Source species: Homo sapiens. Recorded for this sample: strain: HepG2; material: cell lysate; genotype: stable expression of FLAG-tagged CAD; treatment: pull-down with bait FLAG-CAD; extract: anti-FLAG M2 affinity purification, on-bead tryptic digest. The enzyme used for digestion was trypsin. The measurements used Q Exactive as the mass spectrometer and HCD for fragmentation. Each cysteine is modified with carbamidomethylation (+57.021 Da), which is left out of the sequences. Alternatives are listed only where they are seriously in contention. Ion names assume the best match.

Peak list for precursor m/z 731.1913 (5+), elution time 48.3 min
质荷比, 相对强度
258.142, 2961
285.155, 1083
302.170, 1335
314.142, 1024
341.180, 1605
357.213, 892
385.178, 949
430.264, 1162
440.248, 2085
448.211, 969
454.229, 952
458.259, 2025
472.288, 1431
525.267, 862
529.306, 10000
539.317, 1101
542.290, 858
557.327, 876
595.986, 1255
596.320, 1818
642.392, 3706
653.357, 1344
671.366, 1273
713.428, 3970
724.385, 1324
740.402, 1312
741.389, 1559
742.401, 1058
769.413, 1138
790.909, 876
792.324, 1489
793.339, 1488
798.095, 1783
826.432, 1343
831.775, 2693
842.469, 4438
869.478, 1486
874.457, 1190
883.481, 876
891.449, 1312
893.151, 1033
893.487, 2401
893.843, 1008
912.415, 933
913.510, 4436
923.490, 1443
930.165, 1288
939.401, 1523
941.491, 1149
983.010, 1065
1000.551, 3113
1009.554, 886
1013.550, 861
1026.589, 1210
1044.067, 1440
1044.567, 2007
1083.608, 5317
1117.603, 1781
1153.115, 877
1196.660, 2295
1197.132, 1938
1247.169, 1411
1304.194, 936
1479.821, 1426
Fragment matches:
1117.60 y31^3
302.17 b3
458.26 b5
557.33 b6
671.37 b7
742.40 b8
941.49 b10
891.45 b18^2
741.39 b21^3
1044.07 y18-H2O^2
1044.57 y18-NH3^2
1197.13 y21-NH3^2
341.18 b4-H2O
440.25 b5-H2O
539.32 b6-H2O
653.36 b7-H2O
724.39 b8-H2O
923.49 b10-H2O
430.26 a5
913.51 a10
258.14 int. TGV
285.16 int. VNA
314.14 int. NAQ
357.21 int. TGVV
385.18 int. NAQA
Call: SLTGVVNAQALTSAFSPHTK[+114.0317]PWIGLAEALGTLMR
Assignment confidence: doubtful, 25%
Also possible: n/a
Neutral mass: 3650.920 Da